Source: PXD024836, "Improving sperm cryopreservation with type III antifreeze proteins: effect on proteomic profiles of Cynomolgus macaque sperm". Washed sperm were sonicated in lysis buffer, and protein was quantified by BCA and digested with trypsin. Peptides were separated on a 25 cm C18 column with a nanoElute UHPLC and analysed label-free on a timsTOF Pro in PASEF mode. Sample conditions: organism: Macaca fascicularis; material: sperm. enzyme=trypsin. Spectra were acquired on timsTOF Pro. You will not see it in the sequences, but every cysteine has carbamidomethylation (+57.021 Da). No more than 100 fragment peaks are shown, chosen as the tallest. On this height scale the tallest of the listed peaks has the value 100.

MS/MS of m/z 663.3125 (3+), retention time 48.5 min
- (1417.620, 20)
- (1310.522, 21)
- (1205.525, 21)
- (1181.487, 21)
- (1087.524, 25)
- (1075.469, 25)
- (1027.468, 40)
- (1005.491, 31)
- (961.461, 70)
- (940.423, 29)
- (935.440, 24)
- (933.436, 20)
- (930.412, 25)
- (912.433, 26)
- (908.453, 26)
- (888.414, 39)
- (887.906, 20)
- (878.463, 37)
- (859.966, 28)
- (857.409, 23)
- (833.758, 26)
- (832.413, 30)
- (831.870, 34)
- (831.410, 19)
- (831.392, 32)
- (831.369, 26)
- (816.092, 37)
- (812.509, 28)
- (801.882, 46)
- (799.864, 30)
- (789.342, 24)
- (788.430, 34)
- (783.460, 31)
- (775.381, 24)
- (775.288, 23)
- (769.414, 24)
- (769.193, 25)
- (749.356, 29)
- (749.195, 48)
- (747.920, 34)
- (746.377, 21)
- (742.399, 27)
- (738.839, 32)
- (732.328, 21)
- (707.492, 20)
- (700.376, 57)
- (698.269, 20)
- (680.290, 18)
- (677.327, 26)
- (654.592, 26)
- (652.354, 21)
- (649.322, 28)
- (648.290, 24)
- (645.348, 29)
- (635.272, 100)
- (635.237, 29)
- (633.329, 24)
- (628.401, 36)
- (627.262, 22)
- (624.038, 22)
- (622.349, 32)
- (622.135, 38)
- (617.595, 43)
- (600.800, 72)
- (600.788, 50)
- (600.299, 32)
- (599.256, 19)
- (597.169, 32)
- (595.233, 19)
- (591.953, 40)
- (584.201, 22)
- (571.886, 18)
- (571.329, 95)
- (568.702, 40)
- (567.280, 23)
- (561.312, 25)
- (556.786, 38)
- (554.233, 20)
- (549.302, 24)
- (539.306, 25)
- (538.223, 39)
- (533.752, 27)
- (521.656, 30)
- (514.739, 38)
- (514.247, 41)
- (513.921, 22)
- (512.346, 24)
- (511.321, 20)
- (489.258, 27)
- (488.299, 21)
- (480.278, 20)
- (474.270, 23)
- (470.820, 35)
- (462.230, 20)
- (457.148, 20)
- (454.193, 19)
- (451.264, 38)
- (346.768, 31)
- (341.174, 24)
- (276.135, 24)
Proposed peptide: NVIPHDIGDPDDEPWLR
Confidence: probable, 90%
PTMs: none
Formula: C88H130N24O29
Share of listed intensity explained: 16%
Bonds covered: 6 of 16
Measured neutral mass: 1986.916 Da
Residues whose order the peaks leave open: N1-V2, P4-H5, D6-D9, P10-D12, P14-R17
Assigned peaks: 514.247 -> y8++, 561.312 -> b5, 571.329 -> y4, 648.290 -> y11-NH3++, 700.376 -> y5, 831.392 -> y14++, 887.906 -> y15++, 888.414 -> y15++ 13C, 912.433 -> y7-H2O, 961.461 -> b9, 1027.468 -> y8, 1417.620 -> b13